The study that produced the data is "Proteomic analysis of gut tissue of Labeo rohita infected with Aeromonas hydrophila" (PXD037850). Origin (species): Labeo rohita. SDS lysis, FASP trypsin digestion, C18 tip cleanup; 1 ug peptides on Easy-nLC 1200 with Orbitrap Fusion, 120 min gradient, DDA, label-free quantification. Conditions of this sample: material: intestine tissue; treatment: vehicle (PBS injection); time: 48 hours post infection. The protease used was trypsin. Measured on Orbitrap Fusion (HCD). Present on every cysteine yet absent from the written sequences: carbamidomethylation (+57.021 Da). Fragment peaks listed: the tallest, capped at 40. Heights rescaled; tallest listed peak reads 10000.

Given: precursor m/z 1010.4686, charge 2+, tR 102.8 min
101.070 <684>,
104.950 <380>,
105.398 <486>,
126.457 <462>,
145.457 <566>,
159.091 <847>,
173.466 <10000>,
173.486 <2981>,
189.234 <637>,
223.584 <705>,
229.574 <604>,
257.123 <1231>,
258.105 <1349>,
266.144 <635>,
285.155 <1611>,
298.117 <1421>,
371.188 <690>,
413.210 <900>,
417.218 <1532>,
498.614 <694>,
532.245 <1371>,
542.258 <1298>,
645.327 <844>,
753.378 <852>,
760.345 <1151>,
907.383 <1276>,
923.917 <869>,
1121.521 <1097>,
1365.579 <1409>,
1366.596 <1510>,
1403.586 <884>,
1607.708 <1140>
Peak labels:
b2 285.16
y3 417.22
y11 1365.58
y4 532.25
b4 542.26
y7 907.38
y6 760.35
y13 1607.71
y9 1121.52
b3 413.21
y15-17^2 923.92
y5 645.33
QEL internal 371.19
imm. Q 101.07
Matches:
1. [Carbamyl]-LQQELEDTLM[Oxidation]DLDNQR | 85%
Mass error: +0.6 ppm; Intensity explained: 38%; Bond coverage: 10 of 15; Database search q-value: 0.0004; Source protein: Myosin-11-like isoform X1 (ROHU_015601, A0A498NNZ3); Location: 1301-1316; Taxon: Labeo rohita; Order not shown by the fragments: L1-Q2, E6-D7, T8-L9, N14-R16